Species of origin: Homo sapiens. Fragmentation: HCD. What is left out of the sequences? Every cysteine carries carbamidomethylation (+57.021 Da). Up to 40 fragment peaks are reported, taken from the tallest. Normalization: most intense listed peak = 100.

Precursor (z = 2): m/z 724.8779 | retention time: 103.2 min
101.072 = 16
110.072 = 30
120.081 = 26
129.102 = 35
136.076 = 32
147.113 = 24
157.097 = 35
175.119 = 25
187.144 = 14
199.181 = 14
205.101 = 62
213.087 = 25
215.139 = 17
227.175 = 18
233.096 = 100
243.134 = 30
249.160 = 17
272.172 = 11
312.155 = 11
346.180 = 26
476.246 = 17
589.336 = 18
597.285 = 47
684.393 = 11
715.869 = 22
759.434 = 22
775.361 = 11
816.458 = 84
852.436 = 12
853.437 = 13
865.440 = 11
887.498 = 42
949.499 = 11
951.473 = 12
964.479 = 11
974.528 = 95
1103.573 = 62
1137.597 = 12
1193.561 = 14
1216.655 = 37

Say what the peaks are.
y1 = 175.119, y4 = 476.246, y5 = 589.336, y7 = 759.434, y8 = 816.458, y9 = 887.498, y10 = 974.528, y11 = 1103.573, y12 = 1216.655, b2 = 233.096, b3 = 346.180, a2 = 205.101, prec-18(2+) = 715.869, internal LI-28 = 199.181, internal LE-28 = 215.139, internal LI = 227.175, internal LE = 243.134

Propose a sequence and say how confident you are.
- TMLESAGGLIQ[Deamidated]TAR, confident

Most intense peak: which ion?
At m/z 233.096 the ion is b2, which denotes the first 2 residues (TM), charge 1+.

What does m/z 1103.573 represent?
The signal at m/z 1103.573 is annotated y11: the last 11 residues (ESAGGLIQTAR), charge 1+.

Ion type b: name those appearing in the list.
b2 and b3.

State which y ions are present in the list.
y1, y4, y5, y7, y8, y9, y10, y11 and y12.